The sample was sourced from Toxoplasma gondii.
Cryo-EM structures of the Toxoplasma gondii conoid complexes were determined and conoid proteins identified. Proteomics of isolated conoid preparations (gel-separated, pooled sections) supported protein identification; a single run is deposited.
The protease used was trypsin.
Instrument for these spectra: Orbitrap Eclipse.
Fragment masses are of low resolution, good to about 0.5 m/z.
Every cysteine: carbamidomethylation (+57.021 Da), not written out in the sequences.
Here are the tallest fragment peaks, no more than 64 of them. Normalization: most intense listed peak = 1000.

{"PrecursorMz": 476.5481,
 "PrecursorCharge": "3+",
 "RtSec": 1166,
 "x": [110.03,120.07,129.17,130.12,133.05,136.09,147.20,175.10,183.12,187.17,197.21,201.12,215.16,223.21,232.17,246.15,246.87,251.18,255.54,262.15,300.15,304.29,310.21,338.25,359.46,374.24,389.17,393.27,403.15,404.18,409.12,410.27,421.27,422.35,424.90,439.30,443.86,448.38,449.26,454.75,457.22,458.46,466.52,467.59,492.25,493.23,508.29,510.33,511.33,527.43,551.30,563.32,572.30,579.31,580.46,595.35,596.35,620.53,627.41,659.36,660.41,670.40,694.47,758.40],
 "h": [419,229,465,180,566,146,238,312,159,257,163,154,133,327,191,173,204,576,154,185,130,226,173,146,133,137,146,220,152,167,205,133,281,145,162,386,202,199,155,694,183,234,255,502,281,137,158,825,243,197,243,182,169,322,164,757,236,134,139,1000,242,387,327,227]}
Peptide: HLSTACVSDM(ox)YK (almost certain, 99%)
Mods: oxidation on M10 | Formula: C59H94N16O21S2 | Calculated monoisotopic mass: 1426.6221 Da | Precursor mass error: +0.3 ppm | Matched intensity: 38% | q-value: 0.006 | Protein: Dihydroorotate dehydrogenase (quinone), mitochondrial (TGME49_210790, A0A125YJK1) | Order not shown by the fragments: H1-L2
Annotation:
110.03	imm(H)
129.17	y1-H2O
136.09	imm(Y)
147.20	y1
223.21	a2
251.18	b2
310.21	y2
338.25	b3
421.27	b4-H2O
439.30	b4
457.22	y3
510.33	b5
511.33	b5 isotope
572.30	y4
659.36	y5
660.41	y5 isotope
670.40	b6
758.40	y6